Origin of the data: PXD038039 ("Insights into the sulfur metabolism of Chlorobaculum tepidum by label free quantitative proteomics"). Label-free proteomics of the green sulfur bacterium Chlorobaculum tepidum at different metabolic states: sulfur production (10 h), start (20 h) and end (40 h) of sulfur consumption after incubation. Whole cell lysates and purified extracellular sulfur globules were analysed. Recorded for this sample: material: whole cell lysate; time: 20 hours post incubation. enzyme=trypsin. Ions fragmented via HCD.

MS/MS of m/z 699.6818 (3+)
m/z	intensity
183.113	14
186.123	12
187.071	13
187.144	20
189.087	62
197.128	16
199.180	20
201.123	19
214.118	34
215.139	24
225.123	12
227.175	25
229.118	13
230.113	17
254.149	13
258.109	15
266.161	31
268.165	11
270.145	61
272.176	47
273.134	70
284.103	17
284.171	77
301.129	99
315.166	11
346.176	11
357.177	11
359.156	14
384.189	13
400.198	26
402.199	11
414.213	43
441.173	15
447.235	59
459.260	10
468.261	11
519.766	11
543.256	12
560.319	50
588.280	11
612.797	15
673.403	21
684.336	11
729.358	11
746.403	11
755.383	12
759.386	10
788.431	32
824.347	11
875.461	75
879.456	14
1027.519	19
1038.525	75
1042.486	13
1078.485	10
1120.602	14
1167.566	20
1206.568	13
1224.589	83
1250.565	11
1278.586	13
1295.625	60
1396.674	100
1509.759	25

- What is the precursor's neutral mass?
  Applying (m/z − 1.00728) × 3 yields 2096.024 Da.

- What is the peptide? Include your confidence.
  STVNWITAGEYSDILYHK
Probability correct: 0.99
Alternatives: nothing close

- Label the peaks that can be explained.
  183.113 int TV-H2O; 186.123 int VN-CO; 187.071 int GE; 187.144 int IT-CO; 189.087 b2; 197.128 int IT-H2O; 199.180 int IL-CO; 201.123 int TV; 214.118 int VN; 215.139 int IT; 227.175 int IL; 229.118 int DI; 230.113 int TAG; 258.109 int AGE; 266.161 y2-H2O; 270.145 b3-H2O; 273.134 int NW-CO; 284.171 y2; 301.129 int NW; 315.166 int TVN; 359.156 int TAGE; 384.189 b4-H2O; 400.198 int VNW; 402.199 b4; 414.213 int NWI; 447.235 y3; 519.766 y8++; 560.319 y4; 588.280 b5; 612.797 y10++; 673.403 y5; 684.336 b6-NH3; 755.383 y13++; 788.431 y6; 875.461 y7; 1038.525 y8; 1042.486 b10-NH3; 1167.566 y9; 1206.568 y10-H2O; 1224.589 y10; 1295.625 y11; 1396.674 y12; 1509.759 y13

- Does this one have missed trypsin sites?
  It has none.

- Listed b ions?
  b2, b4 and b5.

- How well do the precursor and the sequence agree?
  m/z calculated: 699.6811. Resulting error: +1.0 ppm.

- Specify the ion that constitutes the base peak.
  The m/z 1396.674 peak is y12, meaning the last 12 residues (TAGEYSDILYHK), charge 1+.